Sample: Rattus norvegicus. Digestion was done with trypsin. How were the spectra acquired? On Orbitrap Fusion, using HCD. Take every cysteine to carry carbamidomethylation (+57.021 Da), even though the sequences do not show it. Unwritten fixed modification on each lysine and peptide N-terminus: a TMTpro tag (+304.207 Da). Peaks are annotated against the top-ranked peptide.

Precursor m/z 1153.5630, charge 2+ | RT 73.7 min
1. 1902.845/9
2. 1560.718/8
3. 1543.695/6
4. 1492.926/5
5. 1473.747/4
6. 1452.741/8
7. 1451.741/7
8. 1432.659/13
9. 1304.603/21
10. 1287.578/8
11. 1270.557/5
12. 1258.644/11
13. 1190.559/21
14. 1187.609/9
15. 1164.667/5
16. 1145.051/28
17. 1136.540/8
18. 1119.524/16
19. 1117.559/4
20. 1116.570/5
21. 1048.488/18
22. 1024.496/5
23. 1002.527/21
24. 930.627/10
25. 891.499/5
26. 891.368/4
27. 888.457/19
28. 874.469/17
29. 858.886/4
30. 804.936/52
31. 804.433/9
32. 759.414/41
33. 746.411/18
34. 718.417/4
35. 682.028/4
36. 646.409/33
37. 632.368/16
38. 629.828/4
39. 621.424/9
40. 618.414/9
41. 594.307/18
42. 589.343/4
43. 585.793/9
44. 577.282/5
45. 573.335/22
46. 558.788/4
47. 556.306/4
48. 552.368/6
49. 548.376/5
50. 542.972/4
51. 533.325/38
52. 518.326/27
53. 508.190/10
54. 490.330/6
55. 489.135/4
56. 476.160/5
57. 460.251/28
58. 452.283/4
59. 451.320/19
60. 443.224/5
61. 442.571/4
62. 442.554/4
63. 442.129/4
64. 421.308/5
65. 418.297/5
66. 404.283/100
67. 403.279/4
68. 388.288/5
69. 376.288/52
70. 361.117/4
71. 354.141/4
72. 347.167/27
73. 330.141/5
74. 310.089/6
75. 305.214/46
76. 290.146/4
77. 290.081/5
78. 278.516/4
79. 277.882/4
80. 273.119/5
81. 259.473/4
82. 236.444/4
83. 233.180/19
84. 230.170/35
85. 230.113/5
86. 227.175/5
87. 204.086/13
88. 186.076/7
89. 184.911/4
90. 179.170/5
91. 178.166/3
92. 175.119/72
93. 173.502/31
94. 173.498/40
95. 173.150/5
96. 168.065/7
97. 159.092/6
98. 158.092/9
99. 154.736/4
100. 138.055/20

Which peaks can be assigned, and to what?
{"y1 +R": 175.119, "y2 +D": 290.146, "y3 +G": 347.167, "y4 +L": 460.251, "y5 +L": 573.335, "y6 +W": 759.414, "y7 +E": 888.457, "y8 +C": 1048.488, "y9 +A": 1119.524, "y10 +A": 1190.559, "y11 +N": 1304.603, "y12 +Q": 1432.659, "y13 +Q": 1560.718, "y16 +NNN": 1902.845, "b1 +V": 404.283, "b2 +N": 518.326, "b3 +N": 632.368, "b4 +N": 746.411, "b5 +Q": 874.469, "b6 +Q": 1002.527, "b7 +N": 1116.570, "b8 +A": 1187.609, "b9 +A": 1258.644, "y1-NH3": 158.092, "y2-NH3": 273.119, "y3-NH3": 330.141, "y4-NH3": 443.224, "y5-NH3": 556.306, "y11-NH3": 1287.578, "y13-NH3": 1543.695, "a1": 376.288, "a2": 490.330, "a4": 718.417, "precursor-NH3^2+": 1145.051, "int(LL)": 227.175, "int(CE)": 290.081, "int(ACE)": 361.117, "int(CEW)": 476.160, "W immonium": 159.092, "cleaved tag": 305.214}

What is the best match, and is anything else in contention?
VNNNQQNAACEWLLGDR, probability 99%